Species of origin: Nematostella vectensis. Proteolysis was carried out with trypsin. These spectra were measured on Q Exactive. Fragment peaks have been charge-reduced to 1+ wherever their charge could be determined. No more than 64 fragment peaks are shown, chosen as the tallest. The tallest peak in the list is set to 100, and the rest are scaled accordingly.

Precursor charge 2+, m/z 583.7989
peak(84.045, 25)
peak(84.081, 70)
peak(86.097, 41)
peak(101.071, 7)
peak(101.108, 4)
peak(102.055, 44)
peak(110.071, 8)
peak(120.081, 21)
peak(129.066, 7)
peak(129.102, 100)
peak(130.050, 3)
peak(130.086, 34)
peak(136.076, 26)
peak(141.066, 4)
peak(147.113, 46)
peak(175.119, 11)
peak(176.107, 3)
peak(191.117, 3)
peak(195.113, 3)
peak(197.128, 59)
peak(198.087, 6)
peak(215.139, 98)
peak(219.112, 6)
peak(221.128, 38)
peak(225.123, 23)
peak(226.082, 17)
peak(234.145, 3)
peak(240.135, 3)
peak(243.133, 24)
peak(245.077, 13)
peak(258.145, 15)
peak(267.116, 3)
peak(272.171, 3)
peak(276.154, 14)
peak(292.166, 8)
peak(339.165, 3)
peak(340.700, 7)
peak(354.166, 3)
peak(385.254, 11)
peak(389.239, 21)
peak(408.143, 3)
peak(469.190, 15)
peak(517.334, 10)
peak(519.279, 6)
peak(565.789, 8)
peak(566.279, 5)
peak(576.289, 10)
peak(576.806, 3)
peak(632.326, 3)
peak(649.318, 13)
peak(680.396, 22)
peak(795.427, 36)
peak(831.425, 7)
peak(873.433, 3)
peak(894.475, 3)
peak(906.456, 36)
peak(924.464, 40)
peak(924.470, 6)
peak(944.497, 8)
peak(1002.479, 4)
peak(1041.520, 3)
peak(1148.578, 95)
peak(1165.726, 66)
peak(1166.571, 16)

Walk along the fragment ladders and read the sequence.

Taking the precursor at m/z 583.7989 with its charge of 2+, we get a neutral mass of 1165.583 Da.

y ladder, starting at 19.018 for water plus a proton, read from the C-terminus:
y1 147.113: +128.095 = K
y2 276.154: +129.041 = E
y3 389.239: +113.085 = L/I
y4 517.334: +128.095 = K
y5 680.396: +163.062 = Y
y6 795.427: +115.031 = D
y7 924.470: +129.043 = E
From: last y ion; to: whole peptide (MH+); difference: 242.12 = maybe E + L/I, or K + N, or N + Q; order not shown

The steps fix <242.12>EDYKLEK, where a mass stands for residues that they leave open. Leu and Ile weigh the same, so both are written L.

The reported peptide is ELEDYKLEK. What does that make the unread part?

Gap 242.12 -> EL (242.127)
Calculated mass 1165.587 Da; observed 1165.583 Da.

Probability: 99%
Peak labels: 84.045 [imm(E-H2O)], 84.081 [imm(K-NH3)], 86.097 [imm(L/I)], 101.108 [imm(K)], 102.055 [a1], 129.102 [y1-H2O], 130.086 [y1-NH3], 136.076 [imm(Y)], 147.113 [y1], 215.139 [a2], 225.123 [b2-H2O], 243.133 [b2], 245.077 [int(ED)], 258.145 [y2-H2O], 276.154 [y2], 292.166 [int(YK)], 340.700 [y5++], 354.166 [b3-H2O], 389.239 [y3], 469.190 [b4-H2O], 517.334 [y4], 519.279 [y8++], 680.396 [y5], 795.427 [y6], 873.433 [b7-H2O], 906.456 [y7-H2O], 924.470 [y7], 1002.479 [b8-H2O]